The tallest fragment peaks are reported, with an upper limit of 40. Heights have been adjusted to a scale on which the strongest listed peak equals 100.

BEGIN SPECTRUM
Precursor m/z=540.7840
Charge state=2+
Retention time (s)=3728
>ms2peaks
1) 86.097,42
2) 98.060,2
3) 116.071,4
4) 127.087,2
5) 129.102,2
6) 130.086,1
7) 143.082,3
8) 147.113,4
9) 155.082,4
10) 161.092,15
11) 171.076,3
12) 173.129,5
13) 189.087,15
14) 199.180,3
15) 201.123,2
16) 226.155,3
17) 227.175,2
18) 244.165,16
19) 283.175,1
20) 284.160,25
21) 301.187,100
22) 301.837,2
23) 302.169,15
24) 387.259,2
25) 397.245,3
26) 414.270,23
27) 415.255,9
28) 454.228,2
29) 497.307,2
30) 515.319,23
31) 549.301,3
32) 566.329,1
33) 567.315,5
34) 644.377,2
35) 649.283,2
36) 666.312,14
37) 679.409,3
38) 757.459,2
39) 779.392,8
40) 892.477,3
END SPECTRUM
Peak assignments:
- y1 +K, 147.113
- y2 +P, 244.165
- y3 +G, 301.187
- y4 +I, 414.270
- y5 +T, 515.319
- y6 +C[+47.9847], 666.312
- y7 +I, 779.392
- y8 +I, 892.477
- b2 +TS, 189.087
- b3 +I, 302.169
- b4 +I, 415.255
- y1-H2O, 129.102
- y1-NH3, 130.086
- y2-H2O, 226.155
- y3-H2O, 283.175
- y5-H2O, 497.307
- b2-H2O, 171.076
- b3-H2O, 284.160
- b4-H2O, 397.245
- b6-H2O, 649.283
- a2, 161.092
- a4, 387.259
- internal-GP-CO, 127.087
- internal-GP, 155.082
- internal-SI-CO, 173.129
- internal-II-CO, 199.180
- internal-SI, 201.123
- internal-II, 227.175
- imm. L/I, 86.097
Best candidate: TSIIC[+47.9847]TIGPK [90%]
Molecular formula: C45H81N11O17S | Error: +0.2 ppm | Cleavages seen: 8 of 9 | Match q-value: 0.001 | Protein: Pyruvate kinase (SMACR_04927, A0A8S8ZME6) | Location: 34-43 | Protein's organism: Sordaria macrospora | Neutral mass: 1079.553 Da

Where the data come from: Material from Sordaria macrospora was analysed. The protease here was trypsin.